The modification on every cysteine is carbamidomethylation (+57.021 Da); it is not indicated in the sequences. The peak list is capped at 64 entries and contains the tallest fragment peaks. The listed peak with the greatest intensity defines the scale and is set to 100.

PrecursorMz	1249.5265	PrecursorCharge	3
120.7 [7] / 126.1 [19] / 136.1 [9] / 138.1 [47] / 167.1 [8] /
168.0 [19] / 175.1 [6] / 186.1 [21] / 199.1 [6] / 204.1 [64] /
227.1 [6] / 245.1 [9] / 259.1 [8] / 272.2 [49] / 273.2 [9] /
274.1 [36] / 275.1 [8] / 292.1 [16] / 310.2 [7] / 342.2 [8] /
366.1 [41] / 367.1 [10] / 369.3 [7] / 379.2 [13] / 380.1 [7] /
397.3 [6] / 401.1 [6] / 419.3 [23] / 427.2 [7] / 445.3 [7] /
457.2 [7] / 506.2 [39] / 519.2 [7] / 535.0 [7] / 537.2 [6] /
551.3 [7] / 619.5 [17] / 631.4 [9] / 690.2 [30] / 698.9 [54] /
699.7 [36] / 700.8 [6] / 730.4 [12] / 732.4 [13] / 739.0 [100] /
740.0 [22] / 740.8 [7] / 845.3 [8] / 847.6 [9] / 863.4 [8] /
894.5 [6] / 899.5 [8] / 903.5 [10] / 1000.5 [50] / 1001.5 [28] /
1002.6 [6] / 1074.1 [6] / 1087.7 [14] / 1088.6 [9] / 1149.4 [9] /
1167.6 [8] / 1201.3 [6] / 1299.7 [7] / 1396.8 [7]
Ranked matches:
1) AEDEECENDGVGGNLLCSYGT[Phospho]PPDSPGNLLSFPR, uncertain
2) AEDEECENDGVGGNLLCS[Phospho]YGTPPDSPGNLLSFPR, outside chance
3) AEDEECENDGVGGNLLCSYGTPPDS[Phospho]PGNLLSFPR, outside chance
4) AEDEECENDGVGGNLLCSY[Phospho]GTPPDSPGNLLSFPR, outside chance
These differ only in where the modification sits.
Protein's organism: Homo sapiens; Observed mass: 3745.558 Da
Peak identities under the best match:
* 136.1 = imm. Y
* 175.1 = y1+
* 272.2 = y2+
* 310.2 = y5++
* 419.3 = y3+
* 427.2 = b4-H2O+
* 445.3 = b4+
* 506.2 = y4+
* 619.5 = y5+
* 698.9 = y13++
* 732.4 = y6+
* 739.0 = b14++
* 845.3 = b7-H2O+
* 863.4 = b7+
* 899.5 = y16++
* 903.5 = y8+
* 1000.5 = y9+
* 1001.5 = y9+ isotope
* 1087.7 = y10+
* 1088.6 = y10+ isotope
* 1149.4 = b10+
* 1201.3 = y23-H3PO4++
* 1396.8 = y13+

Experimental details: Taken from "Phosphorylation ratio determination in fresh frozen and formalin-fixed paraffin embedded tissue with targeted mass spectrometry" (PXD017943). Sample: Homo sapiens. The sample: material: fresh frozen brain tissue; clinical group: normal brain. Measurements were performed with Orbitrap Fusion Lumos as the instrument. The fragment scans are low resolution (about ±0.5 m/z).